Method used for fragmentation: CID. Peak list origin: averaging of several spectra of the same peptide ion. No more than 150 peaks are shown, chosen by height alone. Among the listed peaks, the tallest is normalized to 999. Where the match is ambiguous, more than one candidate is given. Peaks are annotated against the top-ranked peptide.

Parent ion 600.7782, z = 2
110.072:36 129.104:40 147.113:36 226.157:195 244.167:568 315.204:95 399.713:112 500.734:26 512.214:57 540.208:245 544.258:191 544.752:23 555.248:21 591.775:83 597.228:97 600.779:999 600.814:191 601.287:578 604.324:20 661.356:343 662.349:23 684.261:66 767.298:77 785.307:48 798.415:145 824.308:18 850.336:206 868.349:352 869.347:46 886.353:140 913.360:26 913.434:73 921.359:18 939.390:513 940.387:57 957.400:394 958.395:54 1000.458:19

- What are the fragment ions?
  - y_1, 147.113
- y_2, 244.167
- y_3, 315.204
- y_6, 604.324
- y_7, 661.356
- y_8, 798.415
- y_8++, 399.713
- y_9, 913.434
- y_10, 1000.458
- y_10++, 500.734
- y_11++, 544.258
- b_5, 540.208
- b_6, 597.228
- b_7, 684.261
- b_8, 785.307
- b_9, 886.353
- b_10, 957.400
- y_1-H2O, 129.104
- y_2-H2O, 226.157
- b_8-H2O, 767.298
- b_9-H2O, 868.349
- b_10-H2O, 939.390
- a_5, 512.214
- parent-H2O++, 591.775
- parent++, 600.779
- imm H, 110.072
- y_11++ M+1, 544.752
- parent++ M+1, 601.287
- y_7 M+1, 662.349
- b_9-H2O M+1, 869.347
- b_10-H2O M+1, 940.387
- b_10 M+1, 958.395

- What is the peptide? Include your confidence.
  [Acetyl]-ASSDHGSTTAPK (confidence 99%)

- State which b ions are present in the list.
  b5, b6, b7, b8, b9 and b10.

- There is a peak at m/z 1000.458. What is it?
  The ion y_10 accounts for m/z 1000.458: the last 10 residues (SDHGSTTAPK), charge 1+.